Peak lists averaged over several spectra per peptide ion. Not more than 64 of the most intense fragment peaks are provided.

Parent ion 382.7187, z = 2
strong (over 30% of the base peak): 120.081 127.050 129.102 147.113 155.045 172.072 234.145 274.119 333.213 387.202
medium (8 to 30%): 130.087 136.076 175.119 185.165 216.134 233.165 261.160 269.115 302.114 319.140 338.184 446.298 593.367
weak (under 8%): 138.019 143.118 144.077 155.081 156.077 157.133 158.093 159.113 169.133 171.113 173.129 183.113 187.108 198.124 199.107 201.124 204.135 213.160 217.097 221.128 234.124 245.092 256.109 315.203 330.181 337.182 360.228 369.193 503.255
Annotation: 147.113 = y1 +K, 234.145 = y2 +S, 333.213 = y3 +V, 446.298 = y4 +I, 593.367 = y5 +F, 172.072 = b2 +GN, 319.140 = b3 +F, 129.102 = y1-H2O, 130.087 = y1-NH3, 216.134 = y2-H2O, 315.203 = y3-H2O, 155.045 = b2-NH3, 302.114 = b3-NH3, 144.077 = a2, 159.113 = internal VS-CO, 185.165 = internal IV-CO, 187.108 = internal VS, 213.160 = internal IV, 233.165 = internal FI-CO, 261.160 = internal FI, 360.228 = internal FIV, 120.081 = imm. F
Ranking:
1) GNFIVSK - 99%
Molecular formula: C35H57N9O10; Monoisotopic mass: 763.4228 Da; Share of listed intensity explained: 68%; Bonds covered: 5 of 6; Order taken from the database: G1-N2

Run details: The sample was sourced from Escherichia coli. Which fragmentation method? HCD.